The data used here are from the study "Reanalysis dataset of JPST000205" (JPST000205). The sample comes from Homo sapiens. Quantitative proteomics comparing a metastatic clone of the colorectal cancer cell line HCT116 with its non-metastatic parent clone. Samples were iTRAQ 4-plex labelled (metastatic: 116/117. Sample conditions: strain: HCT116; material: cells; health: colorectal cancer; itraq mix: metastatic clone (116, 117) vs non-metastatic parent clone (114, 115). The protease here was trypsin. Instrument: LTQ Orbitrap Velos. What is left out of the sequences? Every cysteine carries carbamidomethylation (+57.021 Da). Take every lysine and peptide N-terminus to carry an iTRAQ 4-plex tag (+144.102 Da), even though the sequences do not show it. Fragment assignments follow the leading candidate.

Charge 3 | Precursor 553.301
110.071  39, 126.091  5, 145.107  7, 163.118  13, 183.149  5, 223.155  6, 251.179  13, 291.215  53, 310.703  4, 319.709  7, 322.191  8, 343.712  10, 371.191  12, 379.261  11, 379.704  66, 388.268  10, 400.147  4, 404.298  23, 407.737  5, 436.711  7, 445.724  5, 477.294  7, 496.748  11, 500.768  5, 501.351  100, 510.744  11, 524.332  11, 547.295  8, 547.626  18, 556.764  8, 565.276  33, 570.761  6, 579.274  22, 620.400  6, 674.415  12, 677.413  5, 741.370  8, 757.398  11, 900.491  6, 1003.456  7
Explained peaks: 291.215 -> y_1 +K; 404.298 -> y_2 +L; 501.351 -> y_3 +P; 251.179 -> y_3(2+); 319.709 -> y_4(2+) +H; 900.491 -> y_6 +MM; 322.191 -> b_4(2+); 379.704 -> b_5(2+) +D; 510.744 -> b_7(2+) +MM; 579.274 -> b_8(2+) +H; 620.400 -> y_4-H2O; 741.370 -> b_5-NH3; 371.191 -> b_5-NH3(2+); 436.711 -> b_6-NH3(2+); 1003.456 -> b_7-NH3; 570.761 -> b_8-NH3(2+); 547.295 -> parent-H2O(3+); 547.626 -> parent-NH3(3+); 400.147 -> internal MMH; 110.071 -> imm(H)
Top candidate: RRGEDMMHPLK
Confidence: 99%
Modifications: only the fixed ones
Formula: C64[13C]6H120N22[15N]2O18S2
Calculated mass: 1656.8796 Da
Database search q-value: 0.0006
From protein: DnaJ homolog subfamily A member 2 (DNAJA2, O60884)
Location: 111-121
Residues the ladder does not order: R1-E4